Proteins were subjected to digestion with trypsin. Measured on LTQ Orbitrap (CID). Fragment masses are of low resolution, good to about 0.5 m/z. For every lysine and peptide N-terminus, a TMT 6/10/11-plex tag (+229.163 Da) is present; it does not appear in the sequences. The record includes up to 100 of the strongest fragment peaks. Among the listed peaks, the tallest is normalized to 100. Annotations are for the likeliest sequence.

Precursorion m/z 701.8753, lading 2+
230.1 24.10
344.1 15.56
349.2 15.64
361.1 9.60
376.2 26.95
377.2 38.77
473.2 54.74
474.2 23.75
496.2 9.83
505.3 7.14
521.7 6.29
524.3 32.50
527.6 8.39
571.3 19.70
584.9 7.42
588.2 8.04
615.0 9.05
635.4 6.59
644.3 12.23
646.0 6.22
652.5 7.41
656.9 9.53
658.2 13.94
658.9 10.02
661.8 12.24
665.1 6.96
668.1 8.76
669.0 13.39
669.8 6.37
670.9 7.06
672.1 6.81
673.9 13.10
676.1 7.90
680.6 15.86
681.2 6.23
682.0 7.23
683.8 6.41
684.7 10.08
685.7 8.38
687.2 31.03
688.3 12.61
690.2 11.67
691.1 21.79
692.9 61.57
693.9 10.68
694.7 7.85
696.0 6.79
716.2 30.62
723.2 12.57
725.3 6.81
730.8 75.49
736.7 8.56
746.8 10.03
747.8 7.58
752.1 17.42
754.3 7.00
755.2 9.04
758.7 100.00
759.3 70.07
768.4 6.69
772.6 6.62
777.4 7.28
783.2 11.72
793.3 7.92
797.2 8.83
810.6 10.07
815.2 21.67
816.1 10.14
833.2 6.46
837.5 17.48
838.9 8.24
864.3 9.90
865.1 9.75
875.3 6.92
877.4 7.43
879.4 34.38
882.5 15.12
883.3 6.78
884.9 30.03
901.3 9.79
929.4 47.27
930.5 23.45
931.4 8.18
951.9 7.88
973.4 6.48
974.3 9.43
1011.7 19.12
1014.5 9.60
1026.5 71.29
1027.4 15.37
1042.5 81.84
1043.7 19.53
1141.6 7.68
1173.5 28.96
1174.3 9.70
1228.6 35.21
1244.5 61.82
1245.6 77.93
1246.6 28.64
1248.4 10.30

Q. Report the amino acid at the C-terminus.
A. R = arginine.

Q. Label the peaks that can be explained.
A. 344.1 [y2-NH3] | 349.2 [a1] | 361.1 [y2] | 377.2 [b1] | 474.2 [y3] | 496.2 [a2] | 524.3 [b2] | 588.2 [y4] | 687.2 [b3] | 688.3 [b3 M+1] | 692.9 [precursor-H2O²⁺] | 716.2 [y5] | 815.2 [b4] | 816.1 [b4 M+1] | 879.4 [y6] | 929.4 [b5] | 930.5 [b5 M+1] | 1014.5 [a6] | 1026.5 [y7] | 1027.4 [y7 M+1] | 1042.5 [b6] | 1228.6 [b7]

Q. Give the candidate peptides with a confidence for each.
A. FFYQNIWR
Match confidence: 99%

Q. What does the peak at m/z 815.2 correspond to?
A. You are looking at b4 at m/z 815.2, which corresponds to the first 4 residues (FFYQ), charge 1+.